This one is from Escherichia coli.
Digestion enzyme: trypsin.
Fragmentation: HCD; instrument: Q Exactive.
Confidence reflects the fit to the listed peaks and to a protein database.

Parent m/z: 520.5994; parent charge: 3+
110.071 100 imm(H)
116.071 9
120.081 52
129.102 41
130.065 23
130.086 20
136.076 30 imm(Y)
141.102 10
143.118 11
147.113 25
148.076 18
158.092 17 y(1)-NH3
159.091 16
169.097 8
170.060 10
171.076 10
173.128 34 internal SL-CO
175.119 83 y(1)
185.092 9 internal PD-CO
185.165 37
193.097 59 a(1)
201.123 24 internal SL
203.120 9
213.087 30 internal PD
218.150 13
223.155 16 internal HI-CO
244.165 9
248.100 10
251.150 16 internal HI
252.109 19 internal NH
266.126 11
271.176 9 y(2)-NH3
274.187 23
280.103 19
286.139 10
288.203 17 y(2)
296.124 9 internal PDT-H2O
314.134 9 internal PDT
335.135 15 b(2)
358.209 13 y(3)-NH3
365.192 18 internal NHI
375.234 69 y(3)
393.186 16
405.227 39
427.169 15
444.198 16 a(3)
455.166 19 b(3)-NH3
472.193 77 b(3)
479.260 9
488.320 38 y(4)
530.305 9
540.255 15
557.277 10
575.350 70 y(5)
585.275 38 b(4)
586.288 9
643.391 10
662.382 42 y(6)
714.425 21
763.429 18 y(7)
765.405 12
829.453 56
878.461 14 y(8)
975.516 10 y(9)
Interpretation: (cam)-YNHIPDTSSLSIR (prob. 75%); alternatively something unlisted (prob. 25%)
Observed mass: 1558.776 Da